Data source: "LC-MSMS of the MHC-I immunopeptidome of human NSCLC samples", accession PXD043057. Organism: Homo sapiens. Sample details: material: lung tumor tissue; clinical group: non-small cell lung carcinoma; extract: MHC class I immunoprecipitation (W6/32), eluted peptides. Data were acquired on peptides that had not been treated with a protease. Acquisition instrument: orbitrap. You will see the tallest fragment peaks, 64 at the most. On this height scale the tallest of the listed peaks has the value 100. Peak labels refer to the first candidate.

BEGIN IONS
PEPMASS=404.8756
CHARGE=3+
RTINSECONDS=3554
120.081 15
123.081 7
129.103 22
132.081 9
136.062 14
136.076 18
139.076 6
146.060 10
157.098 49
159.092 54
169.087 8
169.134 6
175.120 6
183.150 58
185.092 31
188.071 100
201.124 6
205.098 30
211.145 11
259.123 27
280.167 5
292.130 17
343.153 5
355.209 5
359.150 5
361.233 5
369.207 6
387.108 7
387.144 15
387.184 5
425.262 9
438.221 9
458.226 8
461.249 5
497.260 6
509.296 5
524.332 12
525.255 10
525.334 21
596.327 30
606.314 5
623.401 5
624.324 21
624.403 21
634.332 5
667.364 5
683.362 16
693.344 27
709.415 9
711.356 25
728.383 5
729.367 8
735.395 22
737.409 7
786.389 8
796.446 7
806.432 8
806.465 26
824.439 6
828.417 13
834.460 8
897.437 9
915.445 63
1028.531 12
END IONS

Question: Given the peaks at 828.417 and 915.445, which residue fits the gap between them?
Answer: The distance between the peaks is 87.028, which fits the residue mass of serine (S), 87.032.

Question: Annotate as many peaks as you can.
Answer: a2+ 157.098, W immonium 159.092, b2+ 185.092, y1+ 205.098, b3-H2O+ 280.167, y2+ 292.130, int. SGHR 438.221, y8++ 458.226, b9++ 461.249, y5+ 634.332, b7+ 735.395, y7+ 828.417, y8-H2O+ 897.437, y8+ 915.445, y9+ 1028.531

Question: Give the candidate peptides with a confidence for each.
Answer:
1. SPISGHRSVSW (0.99)

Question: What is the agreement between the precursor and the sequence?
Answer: With a calculated m/z of 404.8755, the error comes to +0.2 ppm.

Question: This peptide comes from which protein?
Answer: T cell receptor beta variable 5-1 (TRBV5-1, A0A578), residues 43 to 53.